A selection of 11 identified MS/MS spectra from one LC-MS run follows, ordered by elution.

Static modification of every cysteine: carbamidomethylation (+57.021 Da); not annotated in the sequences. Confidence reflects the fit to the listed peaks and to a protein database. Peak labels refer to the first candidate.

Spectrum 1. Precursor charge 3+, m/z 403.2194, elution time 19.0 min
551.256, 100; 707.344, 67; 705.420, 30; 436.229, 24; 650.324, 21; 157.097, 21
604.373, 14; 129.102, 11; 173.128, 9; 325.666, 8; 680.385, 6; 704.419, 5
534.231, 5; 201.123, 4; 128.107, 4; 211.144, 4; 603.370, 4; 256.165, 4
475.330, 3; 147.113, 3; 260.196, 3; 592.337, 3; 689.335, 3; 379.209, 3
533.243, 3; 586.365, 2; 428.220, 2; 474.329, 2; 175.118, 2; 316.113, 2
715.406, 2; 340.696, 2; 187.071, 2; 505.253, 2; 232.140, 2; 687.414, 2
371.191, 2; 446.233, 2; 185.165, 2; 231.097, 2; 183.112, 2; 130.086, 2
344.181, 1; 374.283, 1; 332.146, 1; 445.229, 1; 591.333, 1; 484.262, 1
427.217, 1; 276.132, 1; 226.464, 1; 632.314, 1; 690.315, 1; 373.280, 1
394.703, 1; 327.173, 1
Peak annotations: 175.118 [y1 +R], 484.262 [y4 +HTA], 680.385 [y6 +PV], 340.696 [y6^2+], 157.097 [b2 +VG], 129.102 [a2]
Assignment: VGEELPVHTAR
Certainty: good

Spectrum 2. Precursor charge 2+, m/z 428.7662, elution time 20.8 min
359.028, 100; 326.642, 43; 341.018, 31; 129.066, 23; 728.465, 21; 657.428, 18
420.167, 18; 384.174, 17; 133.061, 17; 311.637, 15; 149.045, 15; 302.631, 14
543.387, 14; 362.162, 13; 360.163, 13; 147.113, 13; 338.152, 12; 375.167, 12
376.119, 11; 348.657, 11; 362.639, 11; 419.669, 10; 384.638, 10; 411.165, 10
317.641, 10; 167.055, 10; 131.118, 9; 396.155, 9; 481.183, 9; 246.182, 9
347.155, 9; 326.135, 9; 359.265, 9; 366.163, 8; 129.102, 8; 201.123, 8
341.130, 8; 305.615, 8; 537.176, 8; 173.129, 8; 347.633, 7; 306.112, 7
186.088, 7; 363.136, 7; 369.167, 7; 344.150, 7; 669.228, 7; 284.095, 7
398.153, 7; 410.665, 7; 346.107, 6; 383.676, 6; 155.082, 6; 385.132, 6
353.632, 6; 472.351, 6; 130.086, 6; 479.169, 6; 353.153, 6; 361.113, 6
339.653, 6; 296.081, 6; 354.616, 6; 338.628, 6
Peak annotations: 147.113 [y1 +K], 246.182 [y2 +V], 359.265 [y3 +L], 472.351 [y4 +L], 543.387 [y5 +A], 657.428 [y6 +N], 728.465 [y7 +A], 129.066 [b2 +GA], 129.102 [y1-H2O], 130.086 [y1-NH3]
Assignment: GAANALLVK
Certainty: firm

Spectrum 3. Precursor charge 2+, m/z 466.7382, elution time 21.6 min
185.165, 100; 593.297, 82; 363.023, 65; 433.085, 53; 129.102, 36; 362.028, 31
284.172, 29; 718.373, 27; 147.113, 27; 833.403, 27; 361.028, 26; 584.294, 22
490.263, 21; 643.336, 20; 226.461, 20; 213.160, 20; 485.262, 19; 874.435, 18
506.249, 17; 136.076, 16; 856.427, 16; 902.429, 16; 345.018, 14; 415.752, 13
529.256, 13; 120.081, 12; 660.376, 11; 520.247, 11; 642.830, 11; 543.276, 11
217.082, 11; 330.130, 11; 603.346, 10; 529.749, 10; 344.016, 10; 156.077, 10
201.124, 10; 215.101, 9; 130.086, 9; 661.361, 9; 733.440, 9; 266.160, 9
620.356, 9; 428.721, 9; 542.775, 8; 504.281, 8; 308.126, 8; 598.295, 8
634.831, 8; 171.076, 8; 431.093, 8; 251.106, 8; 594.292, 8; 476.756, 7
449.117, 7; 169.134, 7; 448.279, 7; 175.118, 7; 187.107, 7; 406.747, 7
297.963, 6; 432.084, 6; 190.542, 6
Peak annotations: 175.118 [y1 +R], 490.263 [y4 +LSD], 603.346 [y5 +L], 718.373 [y6 +D], 833.403 [y7 +D], 215.101 [b2 +VD], 330.130 [b3 +D], 643.336 [b6 +LLS], 187.107 [a2]
Assignment: VDDLLSDR
Certainty: good

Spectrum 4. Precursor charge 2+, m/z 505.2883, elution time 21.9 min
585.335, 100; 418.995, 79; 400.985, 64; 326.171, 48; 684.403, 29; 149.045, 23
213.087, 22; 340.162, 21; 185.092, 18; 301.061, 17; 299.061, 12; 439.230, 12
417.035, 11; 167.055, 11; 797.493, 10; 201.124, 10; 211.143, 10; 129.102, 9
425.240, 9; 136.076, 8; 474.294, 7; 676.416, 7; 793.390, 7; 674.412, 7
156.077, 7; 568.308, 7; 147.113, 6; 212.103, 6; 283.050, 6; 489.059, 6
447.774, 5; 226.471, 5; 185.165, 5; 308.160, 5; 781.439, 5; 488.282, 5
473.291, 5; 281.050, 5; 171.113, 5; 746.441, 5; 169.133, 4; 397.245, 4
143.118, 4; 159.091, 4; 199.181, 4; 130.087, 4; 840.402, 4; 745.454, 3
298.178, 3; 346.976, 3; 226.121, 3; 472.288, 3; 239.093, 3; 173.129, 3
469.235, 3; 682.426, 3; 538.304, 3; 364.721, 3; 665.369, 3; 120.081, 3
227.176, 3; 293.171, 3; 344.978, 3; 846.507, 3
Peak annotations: 147.113 [y1 +K], 488.282 [y4 +NQV], 585.335 [y5 +P], 293.171 [y5^2+], 684.403 [y6 +V], 797.493 [y7 +L], 447.774 [y8^2+ +P], 213.087 [b2 +DP], 326.171 [b3 +L], 425.240 [b4 +V], 129.102 [y1-H2O], 130.087 [y1-NH3], 568.308 [y5-NH3], 308.160 [b3-H2O], 185.092 [a2], 298.178 [a3], 397.245 [a4], 340.162 [int(PNQ)], 439.230 [int(VPNQ)]
Assignment: DPLVPNQVK
Certainty: firm

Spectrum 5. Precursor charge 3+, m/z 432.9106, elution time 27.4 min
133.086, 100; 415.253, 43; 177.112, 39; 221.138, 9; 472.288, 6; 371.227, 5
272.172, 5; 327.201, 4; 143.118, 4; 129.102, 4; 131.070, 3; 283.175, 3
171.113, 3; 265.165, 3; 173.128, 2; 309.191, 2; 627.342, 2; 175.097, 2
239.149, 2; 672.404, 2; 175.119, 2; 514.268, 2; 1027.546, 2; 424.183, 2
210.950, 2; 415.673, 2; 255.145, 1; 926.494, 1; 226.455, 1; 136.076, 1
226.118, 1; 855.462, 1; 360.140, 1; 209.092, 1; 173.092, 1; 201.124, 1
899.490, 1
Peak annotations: 514.268 [y4], 627.342 [y5 +L], 855.462 [y7 +EV], 926.494 [y8 +A], 1027.546 [y9 +T], 171.113 [b2 +VA], 371.227 [b4 +VT], 129.102 [y1-H2O], 143.118 [a2]
Assignment: VAVTAEVLEHTK
Certainty: good

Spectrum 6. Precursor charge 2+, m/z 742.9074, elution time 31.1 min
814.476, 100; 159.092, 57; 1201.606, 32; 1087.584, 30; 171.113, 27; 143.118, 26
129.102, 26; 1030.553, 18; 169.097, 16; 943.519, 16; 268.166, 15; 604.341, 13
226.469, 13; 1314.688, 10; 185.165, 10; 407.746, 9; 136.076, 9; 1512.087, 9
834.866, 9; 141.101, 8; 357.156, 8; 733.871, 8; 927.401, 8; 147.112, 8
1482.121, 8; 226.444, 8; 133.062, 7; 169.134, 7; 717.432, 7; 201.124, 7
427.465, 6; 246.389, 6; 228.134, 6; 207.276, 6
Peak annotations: 604.341 [y6], 717.432 [y7 +I], 814.476 [y8 +P], 407.746 [y8^2+], 943.519 [y9 +E], 1030.553 [y10 +S], 1087.584 [y11 +G], 1201.606 [y12 +N], 1314.688 [y13 +L], 171.113 [b2 +AV], 143.118 [a2], 201.124 [int(IS)], 228.134 [int(LN)]
Assignment: AVLNGSEPISAATVR
Certainty: firm

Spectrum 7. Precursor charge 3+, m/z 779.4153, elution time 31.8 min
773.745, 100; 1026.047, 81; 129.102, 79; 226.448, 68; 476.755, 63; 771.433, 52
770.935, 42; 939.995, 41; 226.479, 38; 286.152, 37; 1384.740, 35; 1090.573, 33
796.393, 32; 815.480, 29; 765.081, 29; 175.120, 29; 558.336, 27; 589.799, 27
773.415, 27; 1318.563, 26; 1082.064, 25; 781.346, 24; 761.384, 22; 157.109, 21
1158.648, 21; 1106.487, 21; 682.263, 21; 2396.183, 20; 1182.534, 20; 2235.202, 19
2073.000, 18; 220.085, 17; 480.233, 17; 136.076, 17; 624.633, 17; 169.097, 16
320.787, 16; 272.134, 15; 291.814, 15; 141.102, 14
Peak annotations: 175.120 [y1 +R], 558.336 [y6], 815.480 [y9 +ASV], 1158.648 [y12 +LTE], 1384.740 [y14 +PE], 770.935 [y15^2+ +R], 1026.047 [y21^2+], 1090.573 [y22^2+ +E], 286.152 [b2 +RE], 796.393 [b8], 476.755 [b9^2+ +R], 589.799 [b11^2+ +PE], 761.384 [b14^2+ +LTE], 157.109 [y1-H2O], 272.134 [y3-NH3], 1082.064 [y22-NH3^2+], 773.415 [parent-H2O^3+], 773.745 [parent-NH3^3+], 141.102 [int(PA-CO)], 169.097 [int(PA)], 771.433 [y15^2+ isotope]
Assignment: REPAVAGDRPELTEASVVVAGGR
Certainty: good

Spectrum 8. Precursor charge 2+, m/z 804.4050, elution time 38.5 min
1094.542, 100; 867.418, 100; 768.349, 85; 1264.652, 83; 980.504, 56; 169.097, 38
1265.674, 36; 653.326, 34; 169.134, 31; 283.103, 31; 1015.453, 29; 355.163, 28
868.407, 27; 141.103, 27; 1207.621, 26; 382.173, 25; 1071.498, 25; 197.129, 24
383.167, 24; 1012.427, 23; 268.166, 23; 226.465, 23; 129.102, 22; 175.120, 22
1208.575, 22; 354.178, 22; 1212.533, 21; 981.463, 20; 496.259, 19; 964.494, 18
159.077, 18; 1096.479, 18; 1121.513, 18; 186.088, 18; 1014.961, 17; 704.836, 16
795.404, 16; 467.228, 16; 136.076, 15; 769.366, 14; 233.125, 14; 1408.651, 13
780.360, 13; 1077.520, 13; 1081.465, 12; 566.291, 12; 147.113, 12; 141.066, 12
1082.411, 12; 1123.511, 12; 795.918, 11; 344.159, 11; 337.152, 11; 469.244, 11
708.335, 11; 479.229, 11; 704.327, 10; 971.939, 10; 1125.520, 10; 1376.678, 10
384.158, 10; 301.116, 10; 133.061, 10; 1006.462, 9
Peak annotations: 175.120 [y1 +R], 467.228 [y3 +YE], 566.291 [y4 +V], 653.326 [y5 +S], 768.349 [y6 +D], 867.418 [y7 +V], 980.504 [y8 +L], 1094.542 [y9 +N], 1207.621 [y10 +L], 1264.652 [y11 +G], 159.077 [b2 +GT], 344.159 [b4 +GQ], 1077.520 [y9-NH3], 141.066 [b2-H2O], 383.167 [b5-H2O], 384.158 [b5-NH3], 496.259 [b6-H2O], 795.404 [parent-H2O^2+], 186.088 [int(GQ)], 136.076 [imm Y]
Assignment: GTGQGLNLVDSVYER
Certainty: firm

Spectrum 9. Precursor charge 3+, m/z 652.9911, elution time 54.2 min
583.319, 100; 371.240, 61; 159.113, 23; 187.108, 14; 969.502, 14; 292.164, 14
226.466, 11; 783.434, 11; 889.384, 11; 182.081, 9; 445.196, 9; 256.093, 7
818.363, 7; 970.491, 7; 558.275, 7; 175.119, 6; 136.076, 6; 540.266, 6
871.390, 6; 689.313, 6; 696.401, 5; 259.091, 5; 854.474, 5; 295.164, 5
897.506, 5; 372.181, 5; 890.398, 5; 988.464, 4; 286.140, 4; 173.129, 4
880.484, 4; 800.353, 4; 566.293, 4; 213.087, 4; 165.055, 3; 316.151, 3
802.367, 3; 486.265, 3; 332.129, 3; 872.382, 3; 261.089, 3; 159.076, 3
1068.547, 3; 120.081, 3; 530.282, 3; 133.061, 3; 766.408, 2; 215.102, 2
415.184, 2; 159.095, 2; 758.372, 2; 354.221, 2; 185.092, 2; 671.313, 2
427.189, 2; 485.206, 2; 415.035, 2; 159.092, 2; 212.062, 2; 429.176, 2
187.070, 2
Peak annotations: 175.119 [y1 +R], 371.240 [y3 +PV], 486.265 [y4 +D], 583.319 [y5 +P], 292.164 [y5^2+], 696.401 [y6 +I], 783.434 [y7 +S], 854.474 [y8 +A], 969.502 [y9 +D], 187.108 [b2 +SV], 316.151 [b3 +E], 445.196 [b4 +E], 558.275 [b5 +L], 689.313 [b6 +M], 818.363 [b7 +E], 889.384 [b8 +A], 988.464 [b9 +V], 566.293 [y5-NH3], 766.408 [y7-NH3], 427.189 [b4-H2O], 540.266 [b5-H2O], 671.313 [b6-H2O], 800.353 [b7-H2O], 871.390 [b8-H2O], 159.113 [a2], 530.282 [a5], 159.076 [int(AS)], 185.092 [int(PD-CO)], 187.070 [int(DA)], 213.087 [int(PD)], 215.102 [int(VD)], 259.091 [int(EE)], 261.089 [int(ME)], 286.140 [int(AVD)], 332.129 [int(MEA)], 415.184 [int(EAVD)]
Assignment: SVEELMEAVDASIPDPVR
Certainty: firm

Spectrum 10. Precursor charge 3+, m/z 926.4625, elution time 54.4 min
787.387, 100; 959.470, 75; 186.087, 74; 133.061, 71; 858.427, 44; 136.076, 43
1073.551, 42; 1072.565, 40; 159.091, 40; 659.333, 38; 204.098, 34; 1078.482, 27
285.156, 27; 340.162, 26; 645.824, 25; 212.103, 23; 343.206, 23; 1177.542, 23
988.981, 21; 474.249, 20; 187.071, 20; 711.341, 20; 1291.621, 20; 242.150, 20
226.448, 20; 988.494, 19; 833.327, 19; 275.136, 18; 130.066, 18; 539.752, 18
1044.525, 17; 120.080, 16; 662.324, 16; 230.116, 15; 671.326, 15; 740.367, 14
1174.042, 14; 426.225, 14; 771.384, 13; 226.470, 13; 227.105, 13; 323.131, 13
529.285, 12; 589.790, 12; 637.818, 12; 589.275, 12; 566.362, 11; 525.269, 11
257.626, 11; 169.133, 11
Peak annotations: 343.206 [y3 +PAR], 474.249 [y4 +M], 659.333 [y6 +GQ], 787.387 [y8 +GA], 858.427 [y9 +A], 959.470 [y10 +T], 1072.565 [y11 +L], 186.087 [b2 +AN], 285.156 [b3 +V], 1078.482 [b10], 1177.542 [b11 +V], 212.103 [int(TAG-H2O)], 230.116 [int(TAG)], 136.076 [imm Y]
Assignment: ANVPASM[Oxidation]VEYVIMGQVLTAGAGQMPAR
Certainty: good

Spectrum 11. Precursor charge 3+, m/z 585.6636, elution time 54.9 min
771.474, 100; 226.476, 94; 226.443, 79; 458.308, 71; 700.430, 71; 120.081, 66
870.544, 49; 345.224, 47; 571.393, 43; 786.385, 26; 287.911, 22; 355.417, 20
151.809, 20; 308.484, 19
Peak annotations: 345.224 [y3 +AVR], 458.308 [y4 +L], 571.393 [y5 +L], 700.430 [y6 +E], 771.474 [y7 +A], 870.544 [y8 +V], 786.385 [b9], 120.081 [imm F]
Assignment: AGFVAGDPAVVAELLAVR
Certainty: good

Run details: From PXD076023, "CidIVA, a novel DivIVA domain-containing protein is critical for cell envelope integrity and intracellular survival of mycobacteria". The sample: organism: Mycobacterium smegmatis; material: cell lysate immunoprecipitate; treatment: anti-FLAG pull-down; time: 12 h growth. Digestion enzyme: trypsin. Instrument = orbitrap; fragmentation = HCD.